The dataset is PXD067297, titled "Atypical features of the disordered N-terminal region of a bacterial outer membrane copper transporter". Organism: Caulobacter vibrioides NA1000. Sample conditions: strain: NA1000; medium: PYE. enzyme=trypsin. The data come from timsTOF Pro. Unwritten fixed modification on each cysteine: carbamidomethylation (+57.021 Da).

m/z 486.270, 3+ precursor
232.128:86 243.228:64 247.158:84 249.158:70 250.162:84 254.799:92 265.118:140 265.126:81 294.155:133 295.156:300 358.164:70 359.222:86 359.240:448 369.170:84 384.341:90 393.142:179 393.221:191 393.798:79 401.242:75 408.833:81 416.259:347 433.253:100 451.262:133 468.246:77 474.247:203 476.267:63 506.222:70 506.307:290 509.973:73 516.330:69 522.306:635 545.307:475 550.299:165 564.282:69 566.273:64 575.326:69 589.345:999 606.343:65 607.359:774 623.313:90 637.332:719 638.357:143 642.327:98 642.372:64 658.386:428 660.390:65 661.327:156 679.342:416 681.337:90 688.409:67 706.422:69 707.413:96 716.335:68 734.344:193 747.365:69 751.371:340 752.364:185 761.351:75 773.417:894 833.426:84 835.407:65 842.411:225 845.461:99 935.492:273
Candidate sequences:
1. GVHVITVNDYLAR, near certain
Modified residues: none; Elemental formula: C65H105N19O19; Explained intensity: 45%; Cleavages seen: 8 of 12; Source protein: Protein translocase subunit SecA (secA, B8H392); Protein positions: 124-136; Measured neutral mass: 1455.788 Da; Stretches of unproven order: G1-H3, L11-R13
Peaks accounted for:
232.128 86 none
243.228 64 none
247.158 84 none
249.158 70 none
250.162 84 none
254.799 92 none
265.118 140 none
265.126 81 none
294.155 133 b3
295.156 300 none
358.164 70 none
359.222 86 none
359.240 448 y3
369.170 84 none
384.341 90 none
393.142 179 NDY internal
393.221 191 b4
393.798 79 none
401.242 75 none
408.833 81 none
416.259 347 none
433.253 100 none
451.262 133 HVIT internal
468.246 77 b9²⁺
474.247 203 none
476.267 63 none
506.222 70 NDYL internal
506.307 290 b5
509.973 73 none
516.330 69 none
522.306 635 y4
545.307 475 none
550.299 165 none
564.282 69 none
566.273 64 none
575.326 69 none
589.345 999 b6-H2O
606.343 65 none
607.359 774 b6
623.313 90 none
637.332 719 y5
638.357 143 none
642.327 98 none
642.372 64 none
658.386 428 none
660.390 65 none
661.327 156 none
679.342 416 none
681.337 90 none
688.409 67 b7-H2O
706.422 69 b7
707.413 96 none
716.335 68 none
734.344 193 y6-NH3
747.365 69 none
751.371 340 y6
752.364 185 none
761.351 75 none
773.417 894 none
833.426 84 none
835.407 65 none
842.411 225 none
845.461 99 none
935.492 273 b9
Likely interfering peptide: SLDLELAGR [z=2] - 416.259 (y4); 545.307 (y5); 658.386 (y6); 773.417 (y7)